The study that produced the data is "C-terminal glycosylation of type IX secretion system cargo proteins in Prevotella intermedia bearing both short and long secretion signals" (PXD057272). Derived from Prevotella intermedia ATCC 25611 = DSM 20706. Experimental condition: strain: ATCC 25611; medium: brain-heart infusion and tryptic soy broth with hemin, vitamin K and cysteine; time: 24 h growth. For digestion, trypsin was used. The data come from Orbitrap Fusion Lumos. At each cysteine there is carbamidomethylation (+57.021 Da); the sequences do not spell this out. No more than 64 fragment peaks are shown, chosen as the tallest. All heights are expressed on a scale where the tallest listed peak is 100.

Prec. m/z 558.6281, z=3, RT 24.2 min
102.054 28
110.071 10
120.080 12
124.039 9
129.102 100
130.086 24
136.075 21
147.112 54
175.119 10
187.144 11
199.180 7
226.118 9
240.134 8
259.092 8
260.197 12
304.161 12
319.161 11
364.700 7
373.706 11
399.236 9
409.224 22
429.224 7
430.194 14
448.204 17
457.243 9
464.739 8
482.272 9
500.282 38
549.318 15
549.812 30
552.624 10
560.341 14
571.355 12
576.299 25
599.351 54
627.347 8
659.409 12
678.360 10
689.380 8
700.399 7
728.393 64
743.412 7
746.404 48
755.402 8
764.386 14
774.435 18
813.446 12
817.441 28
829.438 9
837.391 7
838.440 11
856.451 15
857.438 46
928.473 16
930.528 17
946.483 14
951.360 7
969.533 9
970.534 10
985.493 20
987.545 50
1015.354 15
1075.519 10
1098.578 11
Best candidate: RLETVEEAGIKEGDK 99%
Modified residues: none; Chemical formula: C70H120N20O27; Monoisotopic mass: 1672.8632 Da; Precursor mass error: -0.4 ppm; Intensity explained: 66%; Bonds covered: 11 of 14; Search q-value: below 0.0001; Protein match: Polyribonucleotide nucleotidyltransferase (pnp, A0A2G9IGZ6); Protein's organism: Prevotella intermedia; Neutral mass: 1672.862 Da; Order taken from the database: R1-E3, G13-D14
Peak labels:
102.054,imm. E
129.102,y1-18
130.086,y1-17
147.112,y1
259.092,internal-EE
319.161,y3
364.700,b6^2
373.706,y7^2
399.236,b3
409.224,y8^2
429.224,b7^2
430.194,y4-18
448.204,y4
464.739,b8^2
482.272,b4-18
500.282,b4
552.624,p-18^3
571.355,a5
576.299,y5
599.351,b5
678.360,b12^2
689.380,y6
700.399,a6
728.393,b6
746.404,y7
764.386,b14^2
817.441,y8
829.438,a7
857.438,b7
928.473,b8
946.483,y9
985.493,b9
1075.519,y10
1098.578,b10